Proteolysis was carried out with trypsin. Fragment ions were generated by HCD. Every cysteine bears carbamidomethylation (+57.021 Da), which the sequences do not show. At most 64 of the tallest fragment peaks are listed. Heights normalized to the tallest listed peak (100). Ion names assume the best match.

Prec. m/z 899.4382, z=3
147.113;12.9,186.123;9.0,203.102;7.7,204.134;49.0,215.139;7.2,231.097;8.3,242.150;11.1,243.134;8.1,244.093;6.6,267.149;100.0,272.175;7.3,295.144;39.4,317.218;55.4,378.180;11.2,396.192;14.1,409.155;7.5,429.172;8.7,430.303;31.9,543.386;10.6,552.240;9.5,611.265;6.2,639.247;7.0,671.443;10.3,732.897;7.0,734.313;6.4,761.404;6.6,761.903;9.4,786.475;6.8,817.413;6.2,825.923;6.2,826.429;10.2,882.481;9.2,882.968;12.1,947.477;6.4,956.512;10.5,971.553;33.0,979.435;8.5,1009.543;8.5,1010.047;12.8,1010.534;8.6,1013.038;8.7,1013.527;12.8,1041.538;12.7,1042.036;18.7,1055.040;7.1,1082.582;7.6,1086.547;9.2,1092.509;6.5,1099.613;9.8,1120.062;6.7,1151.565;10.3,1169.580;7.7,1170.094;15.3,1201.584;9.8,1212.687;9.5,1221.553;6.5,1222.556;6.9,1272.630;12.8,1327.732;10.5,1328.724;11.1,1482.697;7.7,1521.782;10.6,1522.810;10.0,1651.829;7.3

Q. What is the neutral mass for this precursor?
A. Mass (neutral) 2695.293 Da, computed as (m/z − 1.00728) × 3.

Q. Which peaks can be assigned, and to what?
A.
147.113: y1
186.123: y2-H2O
203.102: internal TE-CO
204.134: y2
215.139: internal IE-CO
231.097: internal TE
242.150: internal LQ
243.134: internal IE
244.093: internal QD
267.149: a2
295.144: b2
317.218: y3
378.180: b3-H2O
396.192: b3
409.155: internal M(+15.99)NF
429.172: internal QGQD
430.303: y4
543.386: y5
671.443: y6
732.897: y13 2+
761.404: y14 2+
761.903: y14 2+ isotope
786.475: y7
817.413: y15-NH3 2+
825.923: y15 2+
826.429: y15 2+ isotope
947.477: y17-NH3 2+
971.553: y9
1013.038: y18 2+
1082.582: y10-NH3
1086.547: y19 2+
1099.613: y10
1169.580: y21-CH4SO 2+
1201.584: y21 2+
1212.687: y11
1327.732: y12
1521.782: y14

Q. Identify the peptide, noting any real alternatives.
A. FFTEM(+15.99)NFIEGHDLQGQDQIILGK
Reliability: almost certain

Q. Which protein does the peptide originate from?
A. Lipoprotein ABC transporter permease (B9G79_03545, A0A1Z3N5F9, Bdellovibrio bacteriovorus), residues 130 to 152.

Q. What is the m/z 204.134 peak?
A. m/z: 204.134 | Ion: y2 | Description: the last 2 residues (GK), charge 1+

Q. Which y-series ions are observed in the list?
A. y1, y2, y3, y4, y5, y6, y7, y9, y10, y11, y12, y13, y14, y15, y18, y19 and y21.

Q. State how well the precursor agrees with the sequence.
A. Computed m/z 899.4390, giving -0.9 ppm error.